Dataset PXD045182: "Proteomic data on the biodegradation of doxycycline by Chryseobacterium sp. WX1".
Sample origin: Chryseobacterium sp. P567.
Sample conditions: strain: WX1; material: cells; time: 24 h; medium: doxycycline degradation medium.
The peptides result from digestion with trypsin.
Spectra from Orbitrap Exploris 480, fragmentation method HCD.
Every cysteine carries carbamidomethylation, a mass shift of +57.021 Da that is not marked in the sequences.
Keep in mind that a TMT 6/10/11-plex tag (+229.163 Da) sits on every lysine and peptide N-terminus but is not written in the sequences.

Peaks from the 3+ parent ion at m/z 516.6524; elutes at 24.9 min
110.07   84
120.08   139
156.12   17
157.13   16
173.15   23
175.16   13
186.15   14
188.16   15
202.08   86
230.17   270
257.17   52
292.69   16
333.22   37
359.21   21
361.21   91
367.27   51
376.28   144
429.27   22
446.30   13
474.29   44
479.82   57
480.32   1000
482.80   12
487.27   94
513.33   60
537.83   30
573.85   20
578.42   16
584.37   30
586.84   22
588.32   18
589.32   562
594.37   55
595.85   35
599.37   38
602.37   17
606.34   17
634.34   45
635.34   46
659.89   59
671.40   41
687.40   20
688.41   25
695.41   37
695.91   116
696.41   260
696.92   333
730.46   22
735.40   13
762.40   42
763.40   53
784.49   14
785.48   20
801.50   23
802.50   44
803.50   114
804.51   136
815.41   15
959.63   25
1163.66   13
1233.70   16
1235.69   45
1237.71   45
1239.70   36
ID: MLDPEKK
ID confidence: probable, 95%
Modified residues: only the fixed ones
Intensity explained: 48%
Cleavages seen: 5 of 6
Protein: Acyl-CoA dehydrogenase (EU348_13355, A0A411DP89)
Position in protein: 53-59
What each peak is:
* 480.32 = y4^2+
* 589.32 = b3
* 230.17 = tag ion
* 376.28 = y1
* 361.21 = b1
* 594.37 = y6^2+
* 367.27 = y2^2+
* 474.29 = b2
* 333.22 = a1
* 537.83 = y5^2+
* 959.63 = y4
* 586.84 = b6^2+
* 815.41 = b5
* 446.30 = a2
Apparently also in the isolation window: EQFQLSAHK (3+, m/z 515.96): b2 487.27, y2 513.33, y3 584.37, b3 634.34, y4 671.40, b4 762.40, y5 784.49